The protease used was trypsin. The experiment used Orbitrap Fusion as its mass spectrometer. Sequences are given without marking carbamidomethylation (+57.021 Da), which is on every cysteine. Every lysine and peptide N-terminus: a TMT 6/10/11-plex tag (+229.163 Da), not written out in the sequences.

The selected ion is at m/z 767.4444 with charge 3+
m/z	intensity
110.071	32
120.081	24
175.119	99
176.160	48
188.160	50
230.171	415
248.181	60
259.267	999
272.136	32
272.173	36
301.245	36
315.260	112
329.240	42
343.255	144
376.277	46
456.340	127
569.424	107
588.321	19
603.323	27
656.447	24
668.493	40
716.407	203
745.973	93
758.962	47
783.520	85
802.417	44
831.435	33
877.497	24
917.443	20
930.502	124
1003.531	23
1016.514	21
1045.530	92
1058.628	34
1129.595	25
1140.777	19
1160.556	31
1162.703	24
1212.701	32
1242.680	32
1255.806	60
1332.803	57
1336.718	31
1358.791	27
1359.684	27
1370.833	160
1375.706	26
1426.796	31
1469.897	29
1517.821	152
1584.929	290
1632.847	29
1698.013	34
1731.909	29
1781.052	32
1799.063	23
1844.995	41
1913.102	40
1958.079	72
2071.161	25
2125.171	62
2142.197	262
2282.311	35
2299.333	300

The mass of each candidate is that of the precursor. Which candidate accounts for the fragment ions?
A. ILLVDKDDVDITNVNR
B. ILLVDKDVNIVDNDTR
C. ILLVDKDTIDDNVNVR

Choice A, ILLVDKDDVDITNVNR. Tally of matched b and y ions: 25 for A, 15 for B and 16 for C.

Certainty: secure
Labelled peaks:
175.119 → y1
230.171 → whole tag
272.136 → y2-NH3
315.260 → a1
343.255 → b1
456.340 → b2
569.424 → b3
588.321 → internal DKD
603.323 → y5
668.493 → b4
716.407 → y6
783.520 → b5
831.435 → y7
930.502 → y8
1045.530 → y9
1140.777 → b6
1160.556 → y10
1255.806 → b7
1370.833 → b8
1469.897 → b9
1517.821 → y11
1584.929 → b10
1632.847 → y12
1698.013 → b11
1731.909 → y13
1781.052 → b12-H2O
1799.063 → b12
1844.995 → y14
1913.102 → b13
1958.079 → y15